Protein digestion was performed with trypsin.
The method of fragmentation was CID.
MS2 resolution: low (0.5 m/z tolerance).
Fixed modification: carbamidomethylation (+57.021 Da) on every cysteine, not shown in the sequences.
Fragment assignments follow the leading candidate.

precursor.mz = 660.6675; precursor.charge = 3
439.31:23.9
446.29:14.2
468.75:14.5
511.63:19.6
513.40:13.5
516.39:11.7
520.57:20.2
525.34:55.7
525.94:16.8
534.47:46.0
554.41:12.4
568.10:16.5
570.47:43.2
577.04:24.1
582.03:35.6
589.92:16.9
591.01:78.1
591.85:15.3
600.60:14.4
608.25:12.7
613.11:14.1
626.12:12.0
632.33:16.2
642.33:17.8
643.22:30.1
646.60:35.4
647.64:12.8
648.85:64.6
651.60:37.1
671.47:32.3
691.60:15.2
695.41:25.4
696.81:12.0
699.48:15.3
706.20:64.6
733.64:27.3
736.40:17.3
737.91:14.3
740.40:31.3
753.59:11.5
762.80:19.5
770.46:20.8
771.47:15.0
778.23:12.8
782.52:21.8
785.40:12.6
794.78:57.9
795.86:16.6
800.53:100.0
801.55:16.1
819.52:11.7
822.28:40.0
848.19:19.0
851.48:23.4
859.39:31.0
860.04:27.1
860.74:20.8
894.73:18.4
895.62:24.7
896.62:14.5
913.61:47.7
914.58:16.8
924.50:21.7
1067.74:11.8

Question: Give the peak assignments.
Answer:
439.31  y3
671.47  y5
800.53  y6
913.61  y7
613.11  y10++
819.52  y15++
513.40  b5
699.48  b7
1067.74  b11
534.47  b11++
591.01  b12++
822.28  b16++
782.52  y6-H2O
895.62  y7-H2O
646.60  b13-H2O++
894.73  b17-H2O++
570.47  b6 or y4
706.20  b14++ or y12++
801.55  y6 isotope
896.62  y7-H2O isotope
914.58  y7 isotope

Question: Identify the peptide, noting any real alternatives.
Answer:
1. DRAVAGEGPTLIETMTYR (confidence 99%)

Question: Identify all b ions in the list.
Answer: b5, b7, b11, b12 and b16.

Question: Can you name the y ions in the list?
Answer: y3, y5, y6, y7, y10 and y15.

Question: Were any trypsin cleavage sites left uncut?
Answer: 1 left uncut: after R2.